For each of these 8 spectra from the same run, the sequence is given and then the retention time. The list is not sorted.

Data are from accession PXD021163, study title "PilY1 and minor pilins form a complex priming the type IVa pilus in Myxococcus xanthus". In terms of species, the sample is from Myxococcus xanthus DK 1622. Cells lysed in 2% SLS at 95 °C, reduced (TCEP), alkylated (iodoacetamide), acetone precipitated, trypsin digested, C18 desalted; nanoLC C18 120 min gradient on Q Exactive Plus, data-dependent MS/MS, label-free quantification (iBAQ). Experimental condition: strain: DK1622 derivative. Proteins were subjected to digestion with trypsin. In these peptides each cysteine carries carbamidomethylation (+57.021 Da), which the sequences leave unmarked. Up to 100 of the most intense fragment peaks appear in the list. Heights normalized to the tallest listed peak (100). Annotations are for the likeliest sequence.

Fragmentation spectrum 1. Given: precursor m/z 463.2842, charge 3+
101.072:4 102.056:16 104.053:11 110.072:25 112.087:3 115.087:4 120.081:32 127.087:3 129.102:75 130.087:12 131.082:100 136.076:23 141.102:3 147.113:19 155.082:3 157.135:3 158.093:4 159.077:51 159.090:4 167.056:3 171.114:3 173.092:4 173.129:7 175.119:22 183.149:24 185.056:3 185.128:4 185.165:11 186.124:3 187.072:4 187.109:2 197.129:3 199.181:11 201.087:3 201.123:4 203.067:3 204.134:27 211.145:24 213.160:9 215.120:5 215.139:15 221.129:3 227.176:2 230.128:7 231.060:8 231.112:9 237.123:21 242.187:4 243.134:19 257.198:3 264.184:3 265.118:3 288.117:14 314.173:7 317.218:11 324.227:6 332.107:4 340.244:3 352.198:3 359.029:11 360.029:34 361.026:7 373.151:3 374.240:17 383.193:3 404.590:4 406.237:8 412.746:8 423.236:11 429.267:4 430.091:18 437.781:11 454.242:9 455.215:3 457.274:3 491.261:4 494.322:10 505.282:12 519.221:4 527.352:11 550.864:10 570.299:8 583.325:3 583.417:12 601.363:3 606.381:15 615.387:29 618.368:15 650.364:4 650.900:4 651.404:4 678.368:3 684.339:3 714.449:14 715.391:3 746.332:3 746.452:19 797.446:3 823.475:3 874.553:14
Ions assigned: 147.113: y1; 204.134: y2; 317.218: y3; 374.240: y4; 505.282: y5; 618.368: y6; 746.452: y7; 874.553: y8; 437.781: y8²⁺; 494.322: y9²⁺; 550.864: y10²⁺; 615.387: y11²⁺; 650.900: y12²⁺; 159.077: b2; 288.117: b3; 129.102: y1-H2O; 130.087: y1-NH3; 186.124: y2-H2O; 187.109: y2-NH3; 429.267: y8-NH3²⁺; 606.381: y11-H2O²⁺; 383.193: b4-H2O; 131.082: a2; 457.274: precursor-H2O³⁺; 314.173: internal-AEL; 102.056: Imm-E; 104.053: Imm-M; 651.404: y12²⁺+i
Potential peptides:
1. SAELIKKLMGLGK, very strong
Recorded at 67.7 min

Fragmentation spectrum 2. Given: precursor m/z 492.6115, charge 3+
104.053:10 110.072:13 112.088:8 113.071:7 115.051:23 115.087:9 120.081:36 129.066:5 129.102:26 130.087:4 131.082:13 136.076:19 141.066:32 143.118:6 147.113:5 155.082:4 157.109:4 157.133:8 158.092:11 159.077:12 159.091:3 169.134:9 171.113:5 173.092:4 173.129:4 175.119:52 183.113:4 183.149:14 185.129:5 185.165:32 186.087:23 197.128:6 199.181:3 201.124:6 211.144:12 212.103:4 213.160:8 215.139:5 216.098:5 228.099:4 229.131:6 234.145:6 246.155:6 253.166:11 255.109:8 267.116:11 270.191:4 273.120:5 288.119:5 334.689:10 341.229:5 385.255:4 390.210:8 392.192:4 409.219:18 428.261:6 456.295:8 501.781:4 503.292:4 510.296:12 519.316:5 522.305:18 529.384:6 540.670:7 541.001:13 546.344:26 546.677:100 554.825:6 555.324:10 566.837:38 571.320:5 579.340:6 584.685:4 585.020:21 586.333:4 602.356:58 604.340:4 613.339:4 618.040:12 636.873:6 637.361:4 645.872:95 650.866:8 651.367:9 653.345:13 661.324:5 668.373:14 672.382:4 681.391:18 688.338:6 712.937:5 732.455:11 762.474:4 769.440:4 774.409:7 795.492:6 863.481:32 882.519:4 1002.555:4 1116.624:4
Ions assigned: 175.119: y1; 246.155: y2; 409.219: y3; 522.305: y4; 653.345: y5; 863.481: y7; 510.296: y8²⁺; 566.837: y9²⁺; 602.356: y10²⁺; 645.872: y11²⁺; 681.391: y12²⁺; 115.051: b2; 186.087: b3; 273.120: b4; 613.339: b7; 157.109: y1-H2O; 229.131: y2-NH3; 392.192: y3-NH3; 1002.555: y8-NH3; 501.781: y8-NH3²⁺; 637.361: y11-NH3²⁺; 672.382: y12-H2O²⁺; 255.109: b4-H2O; 158.092: a3; 129.066: internal-GA; 131.082: internal-AS-CO; 141.066: internal-AS-H2O; 157.133: internal-AL-CO; 159.077: internal-AS; 183.149: internal-PL-CO; 185.129: internal-AL; 211.144: internal-PL; 216.098: internal-GAS; 270.191: internal-LR; 341.229: internal-ALR; 428.261: internal-SALR; 104.053: Imm-M; 112.088: Imm-R-NH3; 136.076: Imm-Y
Potential peptides:
1. GGASALRPLMLYAR, very strong
Likely interfering peptide: GLFPDAPLR/2 at m/z 493.28, with 171.113: b2; 385.255: y3; 456.295: y4; 571.320: y5; 668.373: y6
Recorded at 63.1 min

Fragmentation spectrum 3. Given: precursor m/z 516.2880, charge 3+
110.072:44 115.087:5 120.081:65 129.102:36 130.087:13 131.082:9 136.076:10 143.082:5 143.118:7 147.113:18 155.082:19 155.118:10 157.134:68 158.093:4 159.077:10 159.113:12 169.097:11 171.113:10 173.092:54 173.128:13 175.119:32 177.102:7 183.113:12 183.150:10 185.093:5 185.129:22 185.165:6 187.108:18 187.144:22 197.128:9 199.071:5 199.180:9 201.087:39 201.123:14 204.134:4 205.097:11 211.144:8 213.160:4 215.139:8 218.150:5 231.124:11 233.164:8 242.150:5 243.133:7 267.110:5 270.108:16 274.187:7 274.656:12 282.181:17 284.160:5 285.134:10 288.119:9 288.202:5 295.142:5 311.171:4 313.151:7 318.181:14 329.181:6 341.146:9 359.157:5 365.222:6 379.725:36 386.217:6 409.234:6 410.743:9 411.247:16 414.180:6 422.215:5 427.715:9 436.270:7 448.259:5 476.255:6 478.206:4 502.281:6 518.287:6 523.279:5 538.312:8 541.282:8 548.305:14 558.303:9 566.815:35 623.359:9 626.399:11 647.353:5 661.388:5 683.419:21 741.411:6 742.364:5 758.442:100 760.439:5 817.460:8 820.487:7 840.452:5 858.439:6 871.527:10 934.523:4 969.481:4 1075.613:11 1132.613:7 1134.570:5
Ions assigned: 175.119: y1; 274.187: y2; 411.247: y3; 548.305: y4; 274.656: y4²⁺; 661.388: y5; 758.442: y6; 379.725: y6²⁺; 871.527: y7; 436.270: y7²⁺; 1075.613: y9; 538.312: y9²⁺; 201.087: b2; 288.119: b3; 359.157: b4; 158.093: y1-NH3; 741.411: y6-NH3; 270.108: b3-H2O; 341.146: b4-H2O; 173.092: a2; 242.150: internal-ALG; 318.181: internal-LGF; 329.181: internal-SALG; 110.072: Imm-H; 120.081: Imm-F
Potential peptides:
1. AESALGFIPLHHVR, very strong
Recorded at 55.1 min

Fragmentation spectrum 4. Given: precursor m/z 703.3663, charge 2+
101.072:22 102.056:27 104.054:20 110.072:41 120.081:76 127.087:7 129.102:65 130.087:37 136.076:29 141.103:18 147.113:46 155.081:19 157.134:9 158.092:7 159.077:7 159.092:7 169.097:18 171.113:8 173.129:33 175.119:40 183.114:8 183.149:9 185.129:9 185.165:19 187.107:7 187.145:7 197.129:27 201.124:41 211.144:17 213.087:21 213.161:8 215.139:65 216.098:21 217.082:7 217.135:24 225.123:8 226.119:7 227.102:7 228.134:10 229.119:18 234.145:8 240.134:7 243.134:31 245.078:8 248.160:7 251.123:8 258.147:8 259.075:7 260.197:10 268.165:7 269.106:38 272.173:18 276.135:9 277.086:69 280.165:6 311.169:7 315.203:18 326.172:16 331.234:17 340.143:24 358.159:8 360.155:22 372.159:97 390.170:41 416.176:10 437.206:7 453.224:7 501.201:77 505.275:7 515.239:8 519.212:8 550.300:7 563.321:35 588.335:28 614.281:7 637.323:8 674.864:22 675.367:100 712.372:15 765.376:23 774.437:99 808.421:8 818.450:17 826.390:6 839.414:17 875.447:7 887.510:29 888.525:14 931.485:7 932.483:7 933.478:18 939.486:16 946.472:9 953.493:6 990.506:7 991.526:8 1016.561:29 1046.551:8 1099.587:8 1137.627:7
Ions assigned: 147.113: y1; 260.197: y2; 331.234: y3; 588.335: y6; 675.367: y7; 774.437: y8; 1016.561: y10; 243.134: b2; 390.170: b3; 519.212: b4; 129.102: y1-H2O; 130.087: y1-NH3; 225.123: b2-H2O; 326.172: b3-CH4SO; 372.159: b3-H2O; 501.201: b4-H2O; 614.281: b5-H2O; 102.056: a1; 215.139: a2; 216.098: internal-SGA; 104.054: Imm-M
Potential peptides:
1. ELM[Oxidation]EIVSGAEALK, very strong
Recorded at 56.5 min

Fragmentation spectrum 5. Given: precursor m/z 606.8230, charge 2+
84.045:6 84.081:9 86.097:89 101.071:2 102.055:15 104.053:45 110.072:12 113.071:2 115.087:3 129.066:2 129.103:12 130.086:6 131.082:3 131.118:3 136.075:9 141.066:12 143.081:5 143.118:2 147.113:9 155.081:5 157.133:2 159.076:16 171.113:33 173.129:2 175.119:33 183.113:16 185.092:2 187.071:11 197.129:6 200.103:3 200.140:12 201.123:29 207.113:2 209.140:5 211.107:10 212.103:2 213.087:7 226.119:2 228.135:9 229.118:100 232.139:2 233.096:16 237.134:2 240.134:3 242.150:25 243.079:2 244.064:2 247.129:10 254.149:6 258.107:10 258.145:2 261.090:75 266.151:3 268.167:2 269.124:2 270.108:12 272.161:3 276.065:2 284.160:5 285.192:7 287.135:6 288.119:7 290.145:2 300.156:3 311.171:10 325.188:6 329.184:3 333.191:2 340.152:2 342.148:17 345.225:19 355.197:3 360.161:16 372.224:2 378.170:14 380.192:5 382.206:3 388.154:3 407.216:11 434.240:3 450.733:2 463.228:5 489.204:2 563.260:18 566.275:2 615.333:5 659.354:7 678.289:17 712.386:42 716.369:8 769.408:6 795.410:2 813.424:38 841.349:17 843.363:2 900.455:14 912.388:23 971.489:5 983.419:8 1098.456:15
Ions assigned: 147.113: y1; 333.191: y2; 434.240: y3; 659.354: y5; 716.369: y6; 813.424: y7; 407.216: y7²⁺; 900.455: y8; 450.733: y8²⁺; 971.489: y9; 171.113: b2; 242.150: b3; 129.103: y1-H2O; 130.086: y1-NH3; 795.410: y7-H2O; 382.206: b5-H2O; 143.118: a2; 200.103: internal-GAA; 287.135: internal-GAAS; 380.192: internal-PGPQ; 84.045: Imm-Q-NH3; 84.081: Imm-K-NH3; 86.097: Imm-L/I; 101.071: Imm-Q
Potential peptides:
1. LGAASPGPQTWK, very strong
Recorded at 33.3 min

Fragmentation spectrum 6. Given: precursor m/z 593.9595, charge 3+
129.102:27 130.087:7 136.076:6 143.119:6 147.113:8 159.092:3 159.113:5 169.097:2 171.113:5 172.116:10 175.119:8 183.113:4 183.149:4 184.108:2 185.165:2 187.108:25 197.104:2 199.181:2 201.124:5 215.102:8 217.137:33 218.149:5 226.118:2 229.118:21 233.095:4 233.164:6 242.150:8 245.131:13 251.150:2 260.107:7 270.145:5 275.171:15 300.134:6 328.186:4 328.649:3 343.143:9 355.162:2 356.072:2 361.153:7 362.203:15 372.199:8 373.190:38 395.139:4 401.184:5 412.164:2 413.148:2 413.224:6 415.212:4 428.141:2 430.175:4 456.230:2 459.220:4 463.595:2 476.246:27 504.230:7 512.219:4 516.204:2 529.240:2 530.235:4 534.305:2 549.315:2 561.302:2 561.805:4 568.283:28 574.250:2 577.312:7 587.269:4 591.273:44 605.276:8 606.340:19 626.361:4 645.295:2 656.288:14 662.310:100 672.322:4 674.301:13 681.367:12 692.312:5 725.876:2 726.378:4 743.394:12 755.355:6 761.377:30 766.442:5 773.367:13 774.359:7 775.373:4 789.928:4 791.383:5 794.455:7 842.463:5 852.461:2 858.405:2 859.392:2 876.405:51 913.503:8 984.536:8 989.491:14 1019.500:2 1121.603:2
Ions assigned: 147.113: y1; 218.149: y2; 275.171: y3; 362.203: y4; 476.246: y5; 591.273: y6; 662.310: y7; 761.377: y8; 876.405: y9; 989.491: y10; 245.131: b2; 373.190: b3; 504.230: b4; 605.276: b5; 692.312: b6; 791.383: b7; 129.102: y1-H2O; 130.087: y1-NH3; 201.124: y2-NH3; 459.220: y5-NH3; 574.250: y6-NH3; 587.269: b5-H2O; 674.301: b6-H2O; 773.367: b7-H2O; 774.359: b7-NH3; 217.137: a2; 143.119: internal-VA-CO; 159.113: internal-SV-CO; 169.097: internal-SV-H2O; 171.113: internal-VA; 187.108: internal-SV; 215.102: internal-DV; 229.118: internal-LD; 233.095: internal-MT; 242.150: internal-IQ; 260.107: internal-QM; 328.186: internal-VLD; 343.143: internal-QMT-H2O; 361.153: internal-QMT
Potential peptides:
1. MIQMTSVLDVADNSGAK, very strong
Likely interfering peptide: GRPAADILKDTLHAAVHGINFR/4 at m/z 593.83, with 175.119: y1; 549.315: y4; 568.283: b6; 606.340: y5; 681.367: b7; 743.394: y6; 794.455: b8; 842.463: y7; 913.503: y8; 984.536: y9; 1121.603: y10
Recorded at 74.7 min

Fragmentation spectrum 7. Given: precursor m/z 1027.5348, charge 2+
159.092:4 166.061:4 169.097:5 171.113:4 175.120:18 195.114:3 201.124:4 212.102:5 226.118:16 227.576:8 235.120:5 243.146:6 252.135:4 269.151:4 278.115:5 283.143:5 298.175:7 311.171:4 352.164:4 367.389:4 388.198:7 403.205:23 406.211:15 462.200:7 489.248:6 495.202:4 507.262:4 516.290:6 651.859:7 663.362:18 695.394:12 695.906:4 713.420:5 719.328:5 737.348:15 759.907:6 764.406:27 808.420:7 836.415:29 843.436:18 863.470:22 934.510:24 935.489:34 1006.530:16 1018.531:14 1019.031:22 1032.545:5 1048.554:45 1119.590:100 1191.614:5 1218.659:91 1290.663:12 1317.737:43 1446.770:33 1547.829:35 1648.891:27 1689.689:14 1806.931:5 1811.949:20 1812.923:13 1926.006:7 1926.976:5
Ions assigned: 175.120: y1; 403.205: y5; 516.290: y6; 663.362: y7; 764.406: y8; 863.470: y9; 934.510: y10; 1048.554: y11; 1119.590: y12; 1218.659: y13; 1317.737: y14; 1446.770: y15; 1547.829: y16; 1648.891: y17; 1811.949: y18; 1926.006: y19; 243.146: b2; 406.211: b3; 507.262: b4; 737.348: b6; 836.415: b7; 935.489: b8; 1006.530: b9; 1191.614: b11; 1290.663: b12; 226.118: b2-NH3; 388.198: b3-H2O; 489.248: b4-H2O; 719.328: b6-H2O; 808.420: a7; 1018.531: precursor-H2O²⁺; 1019.031: precursor-NH3²⁺; 171.113: internal-VA; 201.124: internal-VT; 278.115: internal-NY
Potential peptides:
1. KNYTTEVVANAVTFLGGGGR, very strong
Recorded at 86.0 min

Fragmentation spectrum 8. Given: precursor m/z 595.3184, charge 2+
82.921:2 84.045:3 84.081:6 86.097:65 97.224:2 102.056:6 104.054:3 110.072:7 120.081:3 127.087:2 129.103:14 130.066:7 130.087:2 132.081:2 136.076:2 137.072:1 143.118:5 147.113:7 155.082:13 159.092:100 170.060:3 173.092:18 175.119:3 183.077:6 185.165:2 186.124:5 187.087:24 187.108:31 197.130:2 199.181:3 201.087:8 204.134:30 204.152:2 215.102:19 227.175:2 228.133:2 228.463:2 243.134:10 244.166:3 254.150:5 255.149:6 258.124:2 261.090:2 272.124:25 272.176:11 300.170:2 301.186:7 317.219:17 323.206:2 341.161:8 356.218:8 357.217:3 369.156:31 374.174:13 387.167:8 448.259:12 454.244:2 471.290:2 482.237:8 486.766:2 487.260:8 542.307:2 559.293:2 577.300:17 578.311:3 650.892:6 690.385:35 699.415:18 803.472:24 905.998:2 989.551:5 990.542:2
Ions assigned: 147.113: y1; 204.134: y2; 317.219: y3; 448.259: y4; 577.300: y5; 690.385: y6; 803.472: y7; 989.551: y8; 201.087: b2; 387.167: b3; 129.103: y1-H2O; 130.087: y1-NH3; 186.124: y2-H2O; 187.108: y2-NH3; 559.293: y5-H2O; 486.766: y8-NH3²⁺; 183.077: b2-H2O; 369.156: b3-H2O; 482.237: b4-H2O; 102.056: a1; 173.092: a2; 199.181: internal-LL-CO; 227.175: internal-LL; 243.134: internal-LE; 258.124: internal-AW; 261.090: internal-EM; 272.176: internal-WL-CO; 300.170: internal-WL; 356.218: internal-LLE; 374.174: internal-LEM; 487.260: internal-LLEM; 84.045: Imm-E-H2O; 84.081: Imm-K-NH3; 86.097: Imm-L/I; 104.054: Imm-M; 159.092: Imm-W
Potential peptides:
1. EAWLLEMIGK, very strong
Recorded at 100.8 min